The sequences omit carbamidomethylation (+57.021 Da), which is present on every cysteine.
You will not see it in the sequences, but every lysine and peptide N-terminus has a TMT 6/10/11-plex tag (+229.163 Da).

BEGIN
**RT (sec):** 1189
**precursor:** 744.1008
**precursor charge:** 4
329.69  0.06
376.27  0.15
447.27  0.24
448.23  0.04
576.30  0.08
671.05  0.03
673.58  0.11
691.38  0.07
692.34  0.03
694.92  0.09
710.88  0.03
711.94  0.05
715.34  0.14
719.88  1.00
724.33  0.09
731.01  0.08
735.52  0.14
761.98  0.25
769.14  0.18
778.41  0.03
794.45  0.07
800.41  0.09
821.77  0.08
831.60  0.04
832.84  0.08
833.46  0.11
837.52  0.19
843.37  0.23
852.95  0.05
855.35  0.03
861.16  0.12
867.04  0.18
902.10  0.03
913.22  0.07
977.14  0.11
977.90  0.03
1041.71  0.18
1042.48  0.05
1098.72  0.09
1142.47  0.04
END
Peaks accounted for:
376.27	y_1
447.27	y_2
448.23	y_2 isotope
576.30	y_3
671.05	b_10(2+)
691.38	y_4
692.34	y_4 isotope
769.14	y_11(2+) or b_12(2+)
778.41	y_5
832.84	b_13(2+)
913.22	b_14(2+)
977.14	b_15(2+)
1041.71	b_16(2+)
1098.72	b_17(2+)
Likeliest peptide: VEPETSSDEHPVQCQENSDEAK (prob. 99%)
Chemical formula: C116[13C]8H195N31[15N]2O49S; Explained intensity: 29%; Backbone bonds with an ion: 10 of 21; Observed mass: 2972.374 Da

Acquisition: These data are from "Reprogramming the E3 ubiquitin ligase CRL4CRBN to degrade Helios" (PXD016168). Biological source: Homo sapiens. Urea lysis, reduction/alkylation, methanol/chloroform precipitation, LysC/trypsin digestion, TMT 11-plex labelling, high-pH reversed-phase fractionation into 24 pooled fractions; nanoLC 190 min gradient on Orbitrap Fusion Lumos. Experimental condition: run type: fraction series; strain: Jurkat; material: cells; health: T-cell acute lymphoblastic leukemia cell line; time: 4 hours; tmt channels: vehicle (DMSO) x3, ALV1 1 µM, ALV2 1 µM; fraction: 1. Protein digestion was performed with trypsin. The fragmentation method was CID, and the measurements were made on Orbitrap Fusion Lumos. Expect fragment mass errors of up to 0.5 m/z.